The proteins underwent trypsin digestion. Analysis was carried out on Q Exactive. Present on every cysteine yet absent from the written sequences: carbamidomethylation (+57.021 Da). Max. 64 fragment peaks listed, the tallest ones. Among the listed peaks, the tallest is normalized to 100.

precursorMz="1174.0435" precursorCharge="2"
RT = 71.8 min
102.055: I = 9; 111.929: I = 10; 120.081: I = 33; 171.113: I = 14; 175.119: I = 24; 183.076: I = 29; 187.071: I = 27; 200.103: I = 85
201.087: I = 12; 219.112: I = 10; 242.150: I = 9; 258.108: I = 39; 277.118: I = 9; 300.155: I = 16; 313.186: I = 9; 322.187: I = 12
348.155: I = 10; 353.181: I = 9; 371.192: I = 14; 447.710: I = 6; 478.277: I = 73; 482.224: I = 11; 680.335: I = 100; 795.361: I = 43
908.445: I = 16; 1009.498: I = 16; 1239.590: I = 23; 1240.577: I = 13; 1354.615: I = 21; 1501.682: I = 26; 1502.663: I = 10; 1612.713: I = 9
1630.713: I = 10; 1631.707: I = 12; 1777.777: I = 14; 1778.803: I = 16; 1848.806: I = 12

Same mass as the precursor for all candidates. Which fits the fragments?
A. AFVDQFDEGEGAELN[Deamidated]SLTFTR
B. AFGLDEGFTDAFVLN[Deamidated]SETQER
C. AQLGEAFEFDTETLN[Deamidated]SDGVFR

Choose C, AQLGEAFEFDTETLN[Deamidated]SDGVFR.

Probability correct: 99%
Assignments: 680.34 -> y6, 200.10 -> b2, 478.28 -> y4, 795.36 -> y7, 258.11 -> GEA internal, 120.08 -> imm. F, 183.08 -> b2-NH3, 187.07 -> GE internal, 1501.68 -> y13, 175.12 -> y1, 1239.59 -> y11, 1354.62 -> y12, 1009.50 -> y9, 300.16 -> LGE internal, 908.45 -> y8, 171.11 -> LG internal, 371.19 -> LGEA internal, 1777.78 -> y15, 1631.71 -> y14 M+1, 201.09 -> EA internal, 322.19 -> y2, 482.22 -> b5-NH3, 219.11 -> AF internal, 1630.71 -> y14, 348.16 -> EAF internal, 102.06 -> imm. E, 242.15 -> QL internal, 277.12 -> FE internal, 313.19 -> b3, 1612.71 -> y14-H2O, 353.18 -> b4-NH3